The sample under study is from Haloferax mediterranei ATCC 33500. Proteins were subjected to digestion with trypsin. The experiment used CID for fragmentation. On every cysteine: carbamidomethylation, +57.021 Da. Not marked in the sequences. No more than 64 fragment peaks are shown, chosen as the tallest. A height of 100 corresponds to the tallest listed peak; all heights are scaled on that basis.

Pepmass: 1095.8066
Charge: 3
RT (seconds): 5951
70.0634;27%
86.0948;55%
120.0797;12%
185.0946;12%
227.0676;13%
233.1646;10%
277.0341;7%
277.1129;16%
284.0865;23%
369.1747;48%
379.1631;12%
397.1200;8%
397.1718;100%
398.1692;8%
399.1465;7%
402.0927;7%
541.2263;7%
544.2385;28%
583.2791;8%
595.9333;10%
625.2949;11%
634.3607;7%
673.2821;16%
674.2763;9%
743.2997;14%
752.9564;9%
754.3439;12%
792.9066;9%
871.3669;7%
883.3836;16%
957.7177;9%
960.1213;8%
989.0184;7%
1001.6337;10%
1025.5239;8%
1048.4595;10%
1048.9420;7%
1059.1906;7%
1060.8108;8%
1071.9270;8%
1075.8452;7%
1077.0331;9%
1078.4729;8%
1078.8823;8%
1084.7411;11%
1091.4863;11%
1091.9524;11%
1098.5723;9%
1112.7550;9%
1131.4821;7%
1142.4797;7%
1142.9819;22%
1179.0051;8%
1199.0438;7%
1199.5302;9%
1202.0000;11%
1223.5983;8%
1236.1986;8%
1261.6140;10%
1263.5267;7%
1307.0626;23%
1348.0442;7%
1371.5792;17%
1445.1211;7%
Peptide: EN(-17.03)GLFESEITSTEGHTFEYTFEETGEYR (moderate)
Neutral mass: 3284.398 Da
Annotation:
- immonium L/I, 86.0948
- immonium F, 120.0797
- b2, 227.0676
- b3, 284.0865
- a4, 369.1747
- b4-H2O, 379.1631
- b4, 397.1718
- internal-TFEY, 541.2263
- b5, 544.2385
- y5, 625.2949
- b6, 673.2821
- b7-NH3, 743.2997
- y6, 754.3439
- y7, 883.3836
- y17(2+), 1048.4595
- y18(2+), 1091.9524
- y9, 1131.4821
- y19(2+), 1142.4797
- y20(2+), 1199.0438
- b21(2+), 1202.0000
- y21(2+), 1263.5267
- y22(2+), 1307.0626
- y23(2+), 1371.5792
- y24(2+), 1445.1211